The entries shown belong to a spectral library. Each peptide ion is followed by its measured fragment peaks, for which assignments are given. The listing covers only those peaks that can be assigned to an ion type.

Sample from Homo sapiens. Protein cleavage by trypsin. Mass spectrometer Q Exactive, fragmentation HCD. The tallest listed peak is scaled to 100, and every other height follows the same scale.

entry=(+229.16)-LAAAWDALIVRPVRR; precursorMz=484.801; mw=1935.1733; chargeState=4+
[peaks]
157.108 (6) = y1-H2O
157.134 (6) = AL-CO internal
158.092 (5) = y1-NH3
159.077 (5) = DA-CO internal
159.092 (100) = immonium W
175.119 (47) = y1
185.128 (5) = AL internal
187.071 (5) = DA internal
197.128 (1) = PV internal
199.181 (3) = LI-CO internal
227.176 (2) = LI internal
230.170 (23) = whole tag
299.203 (2) = y7+++
300.156 (10) = DAL internal
302.114 (7) = WD internal
315.260 (11) = a1
343.254 (28) = b1
353.232 (2) = VRP internal
369.259 (2) = IVR internal
373.151 (2) = AWD internal
383.245 (2) = y6-NH3++
386.297 (7) = a2
391.760 (2) = y6++
414.291 (65) = b2
439.788 (11) = y7-NH3++
448.302 (8) = y7++
457.335 (11) = a3
496.331 (2) = y8-NH3++
504.842 (7) = y8++
505.344 (8) = y8++ isotope
510.315 (7) = y4-NH3
527.340 (2) = y4
528.371 (7) = a4
531.850 (15) = y9-NH3++
540.361 (12) = y9++
556.366 (65) = b4
589.363 (16) = y10-NH3++
597.875 (16) = y10++
682.406 (2) = y11-NH3++
857.477 (11) = b6
How sure: firm, 99%